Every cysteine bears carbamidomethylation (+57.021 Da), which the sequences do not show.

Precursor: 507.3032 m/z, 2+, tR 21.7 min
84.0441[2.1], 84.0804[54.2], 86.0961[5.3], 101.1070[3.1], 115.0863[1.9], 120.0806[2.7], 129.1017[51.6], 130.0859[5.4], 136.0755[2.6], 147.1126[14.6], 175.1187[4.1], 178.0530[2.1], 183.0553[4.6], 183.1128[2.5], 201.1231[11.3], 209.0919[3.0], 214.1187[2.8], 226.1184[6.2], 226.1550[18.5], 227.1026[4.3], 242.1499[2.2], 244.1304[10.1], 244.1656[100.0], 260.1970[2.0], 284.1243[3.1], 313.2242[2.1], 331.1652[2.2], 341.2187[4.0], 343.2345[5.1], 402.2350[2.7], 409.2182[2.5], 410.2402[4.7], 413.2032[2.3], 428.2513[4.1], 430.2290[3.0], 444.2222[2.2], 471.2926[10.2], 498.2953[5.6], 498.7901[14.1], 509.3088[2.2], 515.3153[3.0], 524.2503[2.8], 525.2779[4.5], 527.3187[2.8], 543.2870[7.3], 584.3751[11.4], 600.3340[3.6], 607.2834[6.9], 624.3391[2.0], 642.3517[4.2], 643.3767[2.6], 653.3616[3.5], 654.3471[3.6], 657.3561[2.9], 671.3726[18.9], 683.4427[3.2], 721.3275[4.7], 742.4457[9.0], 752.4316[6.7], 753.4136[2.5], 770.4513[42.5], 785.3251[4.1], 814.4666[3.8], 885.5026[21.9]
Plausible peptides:
1. KDSVIGAVPK 0.99
Modified residues: none; Explained intensity: 71%; Order not shown by the fragments: none
Annotated peaks:
147.1126  y1
244.1656  y2
343.2345  y3
471.2926  y5
584.3751  y6
683.4427  y7
885.5026  y9
244.1304  b2
331.1652  b3
430.2290  b4
600.3340  b6
671.3726  b7
129.1017  y1-H2O
130.0859  y1-NH3
226.1550  y2-H2O
226.1184  b2-H2O
227.1026  b2-NH3
413.2032  b4-NH3
653.3616  b7-H2O
654.3471  b7-NH3
752.4316  b8-H2O
753.4136  b8-NH3
101.1070  a1
402.2350  a4
643.3767  a7
498.2953  precursor-H2O++
498.7901  precursor-NH3++
242.1499  internal IGA
341.2187  internal VIGA
84.0804  imm(K-NH3)
86.0961  imm(L/I)

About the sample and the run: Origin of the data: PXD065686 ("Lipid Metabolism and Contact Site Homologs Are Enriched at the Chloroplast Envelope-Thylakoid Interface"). Material from Lathyrus oleraceus was analysed. The sample: material: chloroplast membrane fraction; extract: sucrose gradient membrane fraction, in-gel tryptic digest. Digested with trypsin. Instrument for these spectra: Orbitrap Eclipse.